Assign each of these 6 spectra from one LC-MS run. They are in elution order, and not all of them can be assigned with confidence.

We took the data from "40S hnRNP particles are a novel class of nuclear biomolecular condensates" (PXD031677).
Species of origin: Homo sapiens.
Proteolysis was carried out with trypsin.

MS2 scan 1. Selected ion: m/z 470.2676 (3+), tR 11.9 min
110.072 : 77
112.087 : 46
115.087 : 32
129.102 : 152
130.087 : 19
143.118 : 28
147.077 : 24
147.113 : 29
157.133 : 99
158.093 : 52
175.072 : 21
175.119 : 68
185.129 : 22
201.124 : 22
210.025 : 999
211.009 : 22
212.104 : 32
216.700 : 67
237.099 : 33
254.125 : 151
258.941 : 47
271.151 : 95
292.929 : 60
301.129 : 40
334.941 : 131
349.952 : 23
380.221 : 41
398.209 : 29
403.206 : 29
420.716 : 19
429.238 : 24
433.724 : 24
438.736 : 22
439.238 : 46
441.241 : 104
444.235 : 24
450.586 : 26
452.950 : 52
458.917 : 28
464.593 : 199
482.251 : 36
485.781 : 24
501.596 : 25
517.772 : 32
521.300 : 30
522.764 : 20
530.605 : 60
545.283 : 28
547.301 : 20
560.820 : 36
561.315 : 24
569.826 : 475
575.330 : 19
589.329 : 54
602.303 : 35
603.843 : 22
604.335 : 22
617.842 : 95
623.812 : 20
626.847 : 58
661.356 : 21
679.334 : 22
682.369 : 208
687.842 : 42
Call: NRPAIAR[Dimethyl]GAAGGGGR - highly likely
Modifications: dimethylation on R7
Precursor error: +0.2 ppm
Peak labels:
110.072 : 77 = unknown
112.087 : 46 = imm(R-NH3)
115.087 : 32 = unknown
129.102 : 152 = unknown
130.087 : 19 = unknown
143.118 : 28 = unknown
147.077 : 24 = unknown
147.113 : 29 = unknown
157.133 : 99 = unknown
158.093 : 52 = y1-NH3
175.072 : 21 = unknown
175.119 : 68 = y1
185.129 : 22 = unknown
201.124 : 22 = unknown
210.025 : 999 = unknown
211.009 : 22 = unknown
212.104 : 32 = unknown
216.700 : 67 = unknown
237.099 : 33 = unknown
254.125 : 151 = b2-NH3
258.941 : 47 = unknown
271.151 : 95 = b2
292.929 : 60 = unknown
301.129 : 40 = unknown
334.941 : 131 = unknown
349.952 : 23 = unknown
380.221 : 41 = y13+++
398.209 : 29 = unknown
403.206 : 29 = y5
420.716 : 19 = unknown
429.238 : 24 = y10++
433.724 : 24 = unknown
438.736 : 22 = unknown
439.238 : 46 = b4
441.241 : 104 = unknown
444.235 : 24 = unknown
450.586 : 26 = unknown
452.950 : 52 = unknown
458.917 : 28 = unknown
464.593 : 199 = precursor-NH3+++
482.251 : 36 = unknown
485.781 : 24 = y11++
501.596 : 25 = unknown
517.772 : 32 = unknown
521.300 : 30 = y12++
522.764 : 20 = unknown
530.605 : 60 = unknown
545.283 : 28 = y7
547.301 : 20 = unknown
560.820 : 36 = b12++
561.315 : 24 = y13-NH3++
569.826 : 475 = y13++
575.330 : 19 = unknown
589.329 : 54 = b13++
602.303 : 35 = y8
603.843 : 22 = unknown
604.335 : 22 = unknown
617.842 : 95 = b14++
623.812 : 20 = unknown
626.847 : 58 = unknown
661.356 : 21 = unknown
679.334 : 22 = unknown
682.369 : 208 = unknown
687.842 : 42 = unknown

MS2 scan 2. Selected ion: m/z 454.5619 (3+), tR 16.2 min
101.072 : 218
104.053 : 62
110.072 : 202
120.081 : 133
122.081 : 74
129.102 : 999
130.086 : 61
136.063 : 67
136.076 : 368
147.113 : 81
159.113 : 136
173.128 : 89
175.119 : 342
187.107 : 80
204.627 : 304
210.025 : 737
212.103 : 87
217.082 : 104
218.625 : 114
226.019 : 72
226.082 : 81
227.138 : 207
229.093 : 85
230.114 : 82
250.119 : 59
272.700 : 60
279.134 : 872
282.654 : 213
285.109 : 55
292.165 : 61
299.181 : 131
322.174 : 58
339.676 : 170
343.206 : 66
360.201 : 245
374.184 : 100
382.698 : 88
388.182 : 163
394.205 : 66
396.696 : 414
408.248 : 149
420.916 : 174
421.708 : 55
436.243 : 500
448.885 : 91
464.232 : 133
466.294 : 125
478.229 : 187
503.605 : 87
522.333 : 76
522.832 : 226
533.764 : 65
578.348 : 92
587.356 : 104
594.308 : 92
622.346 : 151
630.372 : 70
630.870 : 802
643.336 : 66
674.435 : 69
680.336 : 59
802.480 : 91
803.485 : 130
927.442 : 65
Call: R[Dimethyl]GGHQNNYKPY - highly likely
Modifications: dimethylation on R1
Precursor error: +0.2 ppm
Peak labels:
101.072 : 218 = imm(Q)
104.053 : 62 = unknown
110.072 : 202 = imm(H)
120.081 : 133 = unknown
122.081 : 74 = unknown
129.102 : 999 = unknown
130.086 : 61 = unknown
136.063 : 67 = unknown
136.076 : 368 = imm(Y)
147.113 : 81 = unknown
159.113 : 136 = unknown
173.128 : 89 = unknown
175.119 : 342 = unknown
187.107 : 80 = unknown
204.627 : 304 = unknown
210.025 : 737 = unknown
212.103 : 87 = unknown
217.082 : 104 = unknown
218.625 : 114 = b4++
226.019 : 72 = unknown
226.082 : 81 = unknown
227.138 : 207 = unknown
229.093 : 85 = unknown
230.114 : 82 = unknown
250.119 : 59 = unknown
272.700 : 60 = unknown
279.134 : 872 = y2
282.654 : 213 = b5++
285.109 : 55 = unknown
292.165 : 61 = unknown
299.181 : 131 = b3
322.174 : 58 = unknown
339.676 : 170 = b6++
343.206 : 66 = unknown
360.201 : 245 = unknown
374.184 : 100 = unknown
382.698 : 88 = unknown
388.182 : 163 = b7-NH3++
394.205 : 66 = unknown
396.696 : 414 = b7++
408.248 : 149 = a4
420.916 : 174 = unknown
421.708 : 55 = unknown
436.243 : 500 = b4
448.885 : 91 = precursor-NH3+++
464.232 : 133 = unknown
466.294 : 125 = unknown
478.229 : 187 = b8++
503.605 : 87 = unknown
522.333 : 76 = unknown
522.832 : 226 = unknown
533.764 : 65 = b9-NH3++
578.348 : 92 = unknown
587.356 : 104 = unknown
594.308 : 92 = unknown
622.346 : 151 = unknown
630.372 : 70 = unknown
630.870 : 802 = unknown
643.336 : 66 = unknown
674.435 : 69 = unknown
680.336 : 59 = unknown
802.480 : 91 = unknown
803.485 : 130 = unknown
927.442 : 65 = unknown

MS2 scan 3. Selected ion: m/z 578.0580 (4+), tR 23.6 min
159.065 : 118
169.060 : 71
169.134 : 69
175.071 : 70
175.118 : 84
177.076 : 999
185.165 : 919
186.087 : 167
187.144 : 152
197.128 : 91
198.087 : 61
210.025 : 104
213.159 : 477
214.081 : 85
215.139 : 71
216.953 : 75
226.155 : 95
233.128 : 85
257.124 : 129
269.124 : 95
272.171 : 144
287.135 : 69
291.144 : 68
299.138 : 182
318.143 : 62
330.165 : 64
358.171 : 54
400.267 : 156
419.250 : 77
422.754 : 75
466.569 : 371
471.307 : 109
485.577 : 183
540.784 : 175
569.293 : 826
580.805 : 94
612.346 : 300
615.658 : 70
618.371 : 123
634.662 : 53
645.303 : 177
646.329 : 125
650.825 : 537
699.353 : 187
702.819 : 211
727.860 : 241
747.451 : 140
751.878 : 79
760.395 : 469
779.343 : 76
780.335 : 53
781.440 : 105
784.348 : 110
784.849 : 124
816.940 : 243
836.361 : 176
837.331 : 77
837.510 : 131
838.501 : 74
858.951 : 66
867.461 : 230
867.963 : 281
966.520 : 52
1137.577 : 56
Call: LRNM[Oxidation]TDFRLAGLDITDATLR picked at isotope +1 - less likely
Peak labels:
159.065 : 118 = unknown
169.060 : 71 = unknown
169.134 : 69 = unknown
175.071 : 70 = unknown
175.118 : 84 = y1
177.076 : 999 = unknown
185.165 : 919 = unknown
186.087 : 167 = unknown
187.144 : 152 = unknown
197.128 : 91 = unknown
198.087 : 61 = unknown
210.025 : 104 = unknown
213.159 : 477 = unknown
214.081 : 85 = unknown
215.139 : 71 = unknown
216.953 : 75 = unknown
226.155 : 95 = unknown
233.128 : 85 = unknown
257.124 : 129 = unknown
269.124 : 95 = unknown
272.171 : 144 = unknown
287.135 : 69 = unknown
291.144 : 68 = unknown
299.138 : 182 = unknown
318.143 : 62 = unknown
330.165 : 64 = y6-NH3++
358.171 : 54 = unknown
400.267 : 156 = unknown
419.250 : 77 = unknown
422.754 : 75 = unknown
466.569 : 371 = unknown
471.307 : 109 = unknown
485.577 : 183 = unknown
540.784 : 175 = unknown
569.293 : 826 = unknown
580.805 : 94 = unknown
612.346 : 300 = unknown
615.658 : 70 = unknown
618.371 : 123 = unknown
634.662 : 53 = unknown
645.303 : 177 = unknown
646.329 : 125 = b11++
650.825 : 537 = unknown
699.353 : 187 = unknown
702.819 : 211 = unknown
727.860 : 241 = unknown
747.451 : 140 = unknown
751.878 : 79 = b13-NH3++
760.395 : 469 = b13++
779.343 : 76 = unknown
780.335 : 53 = unknown
781.440 : 105 = y14++
784.348 : 110 = unknown
784.849 : 124 = unknown
816.940 : 243 = b14++
836.361 : 176 = unknown
837.331 : 77 = unknown
837.510 : 131 = unknown
838.501 : 74 = unknown
858.951 : 66 = b15-NH3++
867.461 : 230 = b15++
867.963 : 281 = b15++ 13C
966.520 : 52 = unknown
1137.577 : 56 = unknown

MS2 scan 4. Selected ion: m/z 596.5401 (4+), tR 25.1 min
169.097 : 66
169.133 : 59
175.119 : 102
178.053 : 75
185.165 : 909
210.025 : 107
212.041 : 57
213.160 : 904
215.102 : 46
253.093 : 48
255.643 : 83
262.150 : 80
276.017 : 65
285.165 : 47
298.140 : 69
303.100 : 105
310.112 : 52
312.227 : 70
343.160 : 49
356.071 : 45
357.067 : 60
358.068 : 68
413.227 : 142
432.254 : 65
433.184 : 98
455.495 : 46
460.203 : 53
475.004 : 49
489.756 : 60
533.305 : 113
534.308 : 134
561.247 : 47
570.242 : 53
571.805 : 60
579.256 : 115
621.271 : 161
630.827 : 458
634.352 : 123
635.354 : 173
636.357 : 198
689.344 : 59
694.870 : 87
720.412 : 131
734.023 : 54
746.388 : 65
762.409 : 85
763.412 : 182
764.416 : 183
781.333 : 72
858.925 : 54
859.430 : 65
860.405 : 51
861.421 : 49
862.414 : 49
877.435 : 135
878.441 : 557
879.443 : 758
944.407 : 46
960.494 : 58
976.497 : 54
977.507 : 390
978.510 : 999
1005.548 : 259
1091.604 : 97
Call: QRQPPLLGDHPAEYGGPHGGYH - highly likely
Modifications: none
Precursor error: +2.5 ppm
Peak labels:
169.097 : 66 = unknown
169.133 : 59 = unknown
175.119 : 102 = unknown
178.053 : 75 = unknown
185.165 : 909 = unknown
210.025 : 107 = unknown
212.041 : 57 = unknown
213.160 : 904 = unknown
215.102 : 46 = unknown
253.093 : 48 = unknown
255.643 : 83 = b4++
262.150 : 80 = unknown
276.017 : 65 = unknown
285.165 : 47 = b2
298.140 : 69 = unknown
303.100 : 105 = unknown
310.112 : 52 = unknown
312.227 : 70 = unknown
343.160 : 49 = unknown
356.071 : 45 = unknown
357.067 : 60 = unknown
358.068 : 68 = unknown
413.227 : 142 = b3
432.254 : 65 = unknown
433.184 : 98 = y4
455.495 : 46 = unknown
460.203 : 53 = y13+++
475.004 : 49 = unknown
489.756 : 60 = unknown
533.305 : 113 = unknown
534.308 : 134 = unknown
561.247 : 47 = unknown
570.242 : 53 = y5
571.805 : 60 = b10++
579.256 : 115 = unknown
621.271 : 161 = y12++
630.827 : 458 = unknown
634.352 : 123 = unknown
635.354 : 173 = unknown
636.357 : 198 = unknown
689.344 : 59 = unknown
694.870 : 87 = unknown
720.412 : 131 = b6
734.023 : 54 = unknown
746.388 : 65 = unknown
762.409 : 85 = unknown
763.412 : 182 = unknown
764.416 : 183 = unknown
781.333 : 72 = y8
858.925 : 54 = b16++
859.430 : 65 = b16++ 13C
860.405 : 51 = unknown
861.421 : 49 = unknown
862.414 : 49 = unknown
877.435 : 135 = unknown
878.441 : 557 = unknown
879.443 : 758 = unknown
944.407 : 46 = y9
960.494 : 58 = unknown
976.497 : 54 = unknown
977.507 : 390 = unknown
978.510 : 999 = unknown
1005.548 : 259 = b9
1091.604 : 97 = unknown

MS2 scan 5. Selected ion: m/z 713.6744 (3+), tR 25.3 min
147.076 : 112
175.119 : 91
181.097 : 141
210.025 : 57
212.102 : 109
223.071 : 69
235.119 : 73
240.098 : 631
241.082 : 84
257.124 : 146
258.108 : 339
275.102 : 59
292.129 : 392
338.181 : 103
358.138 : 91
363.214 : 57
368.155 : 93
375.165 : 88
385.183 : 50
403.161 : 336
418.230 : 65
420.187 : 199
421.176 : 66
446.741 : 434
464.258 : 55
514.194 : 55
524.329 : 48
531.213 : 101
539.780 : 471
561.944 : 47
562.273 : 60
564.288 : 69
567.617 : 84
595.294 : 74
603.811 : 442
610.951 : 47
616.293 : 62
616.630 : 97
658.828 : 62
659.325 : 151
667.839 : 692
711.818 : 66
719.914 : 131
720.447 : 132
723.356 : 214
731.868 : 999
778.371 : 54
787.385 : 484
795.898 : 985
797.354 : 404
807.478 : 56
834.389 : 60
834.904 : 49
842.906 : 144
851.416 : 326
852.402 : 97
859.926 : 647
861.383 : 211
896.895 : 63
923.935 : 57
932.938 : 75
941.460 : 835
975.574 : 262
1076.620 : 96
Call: EQYQQQQQWGSR[Dimethyl]GGFAGR - highly likely
Modifications: dimethylation on R12
Precursor error: -1.3 ppm
Peak labels:
147.076 : 112 = unknown
175.119 : 91 = y1
181.097 : 141 = unknown
210.025 : 57 = unknown
212.102 : 109 = unknown
223.071 : 69 = unknown
235.119 : 73 = unknown
240.098 : 631 = b2-H2O
241.082 : 84 = b2-NH3
257.124 : 146 = int(QQ)
258.108 : 339 = b2
275.102 : 59 = unknown
292.129 : 392 = int(QY)
338.181 : 103 = unknown
358.138 : 91 = unknown
363.214 : 57 = unknown
368.155 : 93 = unknown
375.165 : 88 = unknown
385.183 : 50 = int(QQQ)
403.161 : 336 = b3-H2O
418.230 : 65 = y8++
420.187 : 199 = int(QYQ)
421.176 : 66 = b3
446.741 : 434 = y9++
464.258 : 55 = unknown
514.194 : 55 = unknown
524.329 : 48 = unknown
531.213 : 101 = unknown
539.780 : 471 = y10++
561.944 : 47 = unknown
562.273 : 60 = unknown
564.288 : 69 = y6
567.617 : 84 = unknown
595.294 : 74 = y11-NH3++
603.811 : 442 = y11++
610.951 : 47 = unknown
616.293 : 62 = unknown
616.630 : 97 = unknown
658.828 : 62 = y12-H2O++
659.325 : 151 = y12-NH3++
667.839 : 692 = y12++
711.818 : 66 = unknown
719.914 : 131 = unknown
720.447 : 132 = unknown
723.356 : 214 = y13-NH3++
731.868 : 999 = y13++
778.371 : 54 = unknown
787.385 : 484 = y14-NH3++
795.898 : 985 = y14++
797.354 : 404 = unknown
807.478 : 56 = unknown
834.389 : 60 = unknown
834.904 : 49 = unknown
842.906 : 144 = unknown
851.416 : 326 = y15-NH3++
852.402 : 97 = unknown
859.926 : 647 = y15++
861.383 : 211 = unknown
896.895 : 63 = unknown
923.935 : 57 = unknown
932.938 : 75 = y16-NH3++
941.460 : 835 = y16++
975.574 : 262 = unknown
1076.620 : 96 = unknown

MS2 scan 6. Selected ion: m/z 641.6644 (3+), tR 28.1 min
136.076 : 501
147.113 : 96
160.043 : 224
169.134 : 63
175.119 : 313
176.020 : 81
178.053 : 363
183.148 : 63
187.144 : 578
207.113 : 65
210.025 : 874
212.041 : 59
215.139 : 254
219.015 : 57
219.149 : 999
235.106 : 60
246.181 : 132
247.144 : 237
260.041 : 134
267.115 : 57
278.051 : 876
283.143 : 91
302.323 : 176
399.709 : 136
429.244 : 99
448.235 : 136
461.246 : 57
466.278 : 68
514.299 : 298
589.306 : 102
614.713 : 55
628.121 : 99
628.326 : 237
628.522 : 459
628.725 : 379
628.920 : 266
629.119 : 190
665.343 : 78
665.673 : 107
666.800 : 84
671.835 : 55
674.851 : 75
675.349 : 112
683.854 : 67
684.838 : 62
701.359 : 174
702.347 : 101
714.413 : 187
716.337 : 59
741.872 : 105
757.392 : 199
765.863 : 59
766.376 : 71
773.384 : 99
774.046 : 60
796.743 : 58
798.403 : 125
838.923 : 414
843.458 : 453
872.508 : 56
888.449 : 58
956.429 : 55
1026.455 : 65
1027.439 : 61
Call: FVYFQNHDAADKAAVVK - more likely than not
Peak labels:
136.076 : 501 = imm(Y)
147.113 : 96 = y1
160.043 : 224 = unknown
169.134 : 63 = unknown
175.119 : 313 = unknown
176.020 : 81 = unknown
178.053 : 363 = unknown
183.148 : 63 = unknown
187.144 : 578 = unknown
207.113 : 65 = unknown
210.025 : 874 = unknown
212.041 : 59 = unknown
215.139 : 254 = unknown
219.015 : 57 = unknown
219.149 : 999 = a2
235.106 : 60 = unknown
246.181 : 132 = y2
247.144 : 237 = b2
260.041 : 134 = unknown
267.115 : 57 = unknown
278.051 : 876 = unknown
283.143 : 91 = unknown
302.323 : 176 = unknown
399.709 : 136 = unknown
429.244 : 99 = unknown
448.235 : 136 = unknown
461.246 : 57 = unknown
466.278 : 68 = unknown
514.299 : 298 = unknown
589.306 : 102 = unknown
614.713 : 55 = unknown
628.121 : 99 = unknown
628.326 : 237 = unknown
628.522 : 459 = unknown
628.725 : 379 = unknown
628.920 : 266 = unknown
629.119 : 190 = unknown
665.343 : 78 = unknown
665.673 : 107 = unknown
666.800 : 84 = unknown
671.835 : 55 = unknown
674.851 : 75 = y13-H2O++
675.349 : 112 = y13-NH3++
683.854 : 67 = y13++
684.838 : 62 = unknown
701.359 : 174 = unknown
702.347 : 101 = unknown
714.413 : 187 = unknown
716.337 : 59 = unknown
741.872 : 105 = unknown
757.392 : 199 = y14++
765.863 : 59 = unknown
766.376 : 71 = unknown
773.384 : 99 = unknown
774.046 : 60 = unknown
796.743 : 58 = unknown
798.403 : 125 = unknown
838.923 : 414 = y15++
843.458 : 453 = unknown
872.508 : 56 = y9
888.449 : 58 = y16++
956.429 : 55 = unknown
1026.455 : 65 = unknown
1027.439 : 61 = unknown